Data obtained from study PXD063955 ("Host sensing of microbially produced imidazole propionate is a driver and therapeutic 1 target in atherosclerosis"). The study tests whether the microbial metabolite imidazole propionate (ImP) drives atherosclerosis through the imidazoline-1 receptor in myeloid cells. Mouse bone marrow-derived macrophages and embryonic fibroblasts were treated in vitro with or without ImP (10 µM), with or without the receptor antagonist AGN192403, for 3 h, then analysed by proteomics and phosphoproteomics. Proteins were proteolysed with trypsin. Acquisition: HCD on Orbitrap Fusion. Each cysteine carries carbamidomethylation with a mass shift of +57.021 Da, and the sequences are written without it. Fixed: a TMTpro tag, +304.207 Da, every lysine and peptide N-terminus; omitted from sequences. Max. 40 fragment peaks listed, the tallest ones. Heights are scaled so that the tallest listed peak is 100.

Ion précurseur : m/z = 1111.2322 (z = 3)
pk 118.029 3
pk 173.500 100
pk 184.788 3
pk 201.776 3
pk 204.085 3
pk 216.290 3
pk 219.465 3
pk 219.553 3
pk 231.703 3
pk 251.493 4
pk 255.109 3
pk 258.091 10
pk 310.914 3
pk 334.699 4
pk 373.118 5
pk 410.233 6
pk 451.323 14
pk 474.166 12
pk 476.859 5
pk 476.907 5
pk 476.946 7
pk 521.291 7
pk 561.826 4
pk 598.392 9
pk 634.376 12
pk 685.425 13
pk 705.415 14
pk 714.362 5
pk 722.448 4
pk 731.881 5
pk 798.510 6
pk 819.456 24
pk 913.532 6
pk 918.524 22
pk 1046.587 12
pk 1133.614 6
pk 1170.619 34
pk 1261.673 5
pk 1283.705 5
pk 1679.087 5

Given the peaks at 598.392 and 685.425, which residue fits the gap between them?
Spacing 87.033 -> serine (S), residue mass 87.032.

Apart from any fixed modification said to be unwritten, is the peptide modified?
No, none to report.

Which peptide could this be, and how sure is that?
- SEIANVQSGANSLPCSELPCDLSFK, almost certain, 99%

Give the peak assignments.
| m/z | ion |
|---|---|
| 1170.619 | y7 |
| 819.456 | b5 |
| 918.524 | b6 |
| 451.323 | y1 |
| 705.415 | b4 |
| 685.425 | y3 |
| 634.376 | b3 |
| 1046.587 | b7 |
| 474.166 | internal-PCSE |
| 258.091 | internal-PC |
| 598.392 | y2 |
| 521.291 | b2 |
| 1133.614 | b8 |
| 798.510 | y4 |
| 913.532 | y5 |
| 1261.673 | b10 |
| 1283.705 | y8 |
| 373.118 | internal-PCD |
| 334.699 | y3-17^2+ |

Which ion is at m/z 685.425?
m/z: 685.425 | Ion: y3 | Description: the last 3 residues (SFK), charge 1+

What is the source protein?
Reticulon-4 (Rtn4, Q99P72), residues 870 to 894.

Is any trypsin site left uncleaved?
Zero missed sites.